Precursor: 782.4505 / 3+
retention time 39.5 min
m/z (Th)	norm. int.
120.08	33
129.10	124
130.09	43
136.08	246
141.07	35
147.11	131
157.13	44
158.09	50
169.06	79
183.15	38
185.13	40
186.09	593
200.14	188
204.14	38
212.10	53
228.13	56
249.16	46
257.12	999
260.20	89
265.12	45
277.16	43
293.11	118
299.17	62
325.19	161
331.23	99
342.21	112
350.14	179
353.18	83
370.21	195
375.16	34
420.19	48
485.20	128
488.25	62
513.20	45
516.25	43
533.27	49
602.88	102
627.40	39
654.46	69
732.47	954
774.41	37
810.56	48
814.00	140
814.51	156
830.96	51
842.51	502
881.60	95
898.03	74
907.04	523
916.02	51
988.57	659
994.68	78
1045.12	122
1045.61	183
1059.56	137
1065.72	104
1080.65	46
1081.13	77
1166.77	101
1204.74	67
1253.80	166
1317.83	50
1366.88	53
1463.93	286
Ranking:
* ANALYEGYPLSTALARPLIAIK, 0.99
Mass error: +6.1 ppm
Matched intensity: 81%
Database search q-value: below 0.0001
From protein: Argininosuccinate synthase (argG, P61527)
Species: Methanococcus maripaludis
Annotated peaks: 257.12 -> b3, 732.47 -> y14²⁺, 988.57 -> y18²⁺, 186.09 -> b2, 907.04 -> y17²⁺, 842.51 -> y16²⁺, 1463.93 -> y14, 136.08 -> imm. Y, 370.21 -> b4, 350.14 -> internal-YEG, 1253.80 -> y12, 814.51 -> y15²⁺ M+1, 814.00 -> y15²⁺, 147.11 -> y1, 129.10 -> y1-H2O, 293.11 -> internal-YE, 342.21 -> a4, 1065.72 -> y10, 1166.77 -> y11, 331.23 -> y3, 881.60 -> y8, 260.20 -> y2, 353.18 -> b4-NH3, 169.06 -> b2-NH3, 994.68 -> y9, 898.03 -> y17-H2O²⁺, 654.46 -> y6, 299.17 -> internal-NAL, 1366.88 -> y13, 158.09 -> a2, 533.27 -> b5, 810.56 -> y7, 249.16 -> internal-LY-CO, 265.12 -> internal-YE-CO, 513.20 -> internal-YEGY, 157.13 -> internal-AL-CO, 130.09 -> y1-NH3, 277.16 -> internal-LY, 516.25 -> b5-NH3, 185.13 -> internal-AL, 627.40 -> y12²⁺

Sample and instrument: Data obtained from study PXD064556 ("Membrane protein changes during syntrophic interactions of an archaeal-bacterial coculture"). The study covers Nitratidesulfovibrio vulgaris str. Hildenborough and Methanococcus maripaludis S2. Experimental condition: treatment: monoculture; material: whole cells; medium: CCMA medium, anaerobic, 37 °C; time: stationary phase. The protease used was trypsin. Note that the data were acquired on Orbitrap Exploris 480 with HCD fragmentation.